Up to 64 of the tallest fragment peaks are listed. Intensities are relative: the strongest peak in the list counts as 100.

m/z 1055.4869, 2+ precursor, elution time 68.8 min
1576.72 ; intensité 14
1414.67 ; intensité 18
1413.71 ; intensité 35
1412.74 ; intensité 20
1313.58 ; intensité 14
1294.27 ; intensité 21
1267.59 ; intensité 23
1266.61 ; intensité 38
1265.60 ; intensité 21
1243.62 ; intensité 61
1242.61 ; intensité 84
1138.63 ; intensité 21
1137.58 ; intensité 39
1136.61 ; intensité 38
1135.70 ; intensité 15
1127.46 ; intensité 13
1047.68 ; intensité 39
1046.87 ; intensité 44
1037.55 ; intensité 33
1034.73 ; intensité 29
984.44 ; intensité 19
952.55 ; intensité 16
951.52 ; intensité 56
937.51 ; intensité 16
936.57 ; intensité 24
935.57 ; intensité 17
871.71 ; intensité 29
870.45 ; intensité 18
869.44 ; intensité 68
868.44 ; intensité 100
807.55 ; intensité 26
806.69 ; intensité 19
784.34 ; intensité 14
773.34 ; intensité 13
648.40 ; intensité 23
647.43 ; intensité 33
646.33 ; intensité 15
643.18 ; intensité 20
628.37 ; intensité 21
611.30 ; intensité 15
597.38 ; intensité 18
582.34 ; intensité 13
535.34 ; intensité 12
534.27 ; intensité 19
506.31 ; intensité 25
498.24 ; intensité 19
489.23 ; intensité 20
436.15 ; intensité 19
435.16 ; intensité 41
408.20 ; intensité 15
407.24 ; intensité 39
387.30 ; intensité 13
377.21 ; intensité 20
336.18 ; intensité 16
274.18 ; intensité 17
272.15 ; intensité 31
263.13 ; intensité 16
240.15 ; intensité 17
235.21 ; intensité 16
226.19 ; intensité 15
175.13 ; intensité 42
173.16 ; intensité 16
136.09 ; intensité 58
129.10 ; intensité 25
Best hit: (-17.03)-QQEEVFRNLDAQYEMAR (99%)
Chemical formula: C90H136N26O31S
Precursor mass error: +0.3 ppm
Intensity explained: 37%
Cleavages seen: 10 of 16
Protein: Arginine/serine-rich coiled-coil protein 2 (Rsrc2, A2RTL5)
Annotated peaks:
y7 868.44
b10 1242.61
y7 M+1 869.44
b10 M+1 1243.62
Y immonium 136.09
prec-H2O 2+ 1046.87
y1 175.13
y14 2+ 871.71
y4 506.31
y3 377.21
y4-NH3 489.23
b4 498.24
b5 597.38
b2 240.15
b11 1313.58
b9 1127.46

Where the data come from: Sample from Mus musculus. Conditions of this sample: strain: TX1072 female embryonic stem cell line or derived clone; material: embryonic stem cell nuclear extract; extract: anti-FLAG immunoprecipitation, on-bead digest. Digestion enzyme: trypsin. Fragmentation by HCD; spectra measured on Orbitrap Fusion. Fragment m/z values are accurate only to about 0.5.